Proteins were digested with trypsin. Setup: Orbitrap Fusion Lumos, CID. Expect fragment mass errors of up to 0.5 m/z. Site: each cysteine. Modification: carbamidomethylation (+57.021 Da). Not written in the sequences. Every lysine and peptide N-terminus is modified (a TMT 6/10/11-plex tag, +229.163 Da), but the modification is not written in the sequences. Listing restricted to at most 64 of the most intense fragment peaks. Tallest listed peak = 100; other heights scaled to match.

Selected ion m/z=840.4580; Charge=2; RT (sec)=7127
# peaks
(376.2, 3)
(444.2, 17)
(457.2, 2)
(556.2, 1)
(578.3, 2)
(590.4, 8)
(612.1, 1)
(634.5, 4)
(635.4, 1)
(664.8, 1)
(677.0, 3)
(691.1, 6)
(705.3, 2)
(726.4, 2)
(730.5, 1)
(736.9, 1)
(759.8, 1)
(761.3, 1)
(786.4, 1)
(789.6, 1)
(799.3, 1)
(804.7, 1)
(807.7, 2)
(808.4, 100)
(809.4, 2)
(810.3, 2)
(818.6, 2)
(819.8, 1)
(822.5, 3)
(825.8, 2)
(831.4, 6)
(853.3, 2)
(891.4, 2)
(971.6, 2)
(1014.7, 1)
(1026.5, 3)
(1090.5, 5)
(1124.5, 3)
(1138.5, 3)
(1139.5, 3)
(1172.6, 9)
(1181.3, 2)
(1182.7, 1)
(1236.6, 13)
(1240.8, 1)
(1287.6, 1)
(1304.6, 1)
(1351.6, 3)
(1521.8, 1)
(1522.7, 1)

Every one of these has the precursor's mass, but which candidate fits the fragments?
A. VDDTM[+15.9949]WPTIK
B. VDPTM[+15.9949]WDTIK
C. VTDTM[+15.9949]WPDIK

B
Match counts for b and y ions: 8 for A, 11 for B and 4 for C.

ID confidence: 99%
Identified fragments:
* 376.2 = y(1)+
* 444.2 = b(2)+
* 590.4 = y(3)+
* 705.3 = y(4)+
* 831.4 = precursor-H2O++
* 1090.5 = b(7)+
* 1236.6 = y(8)+
* 1304.6 = b(9)+
* 1351.6 = y(9)+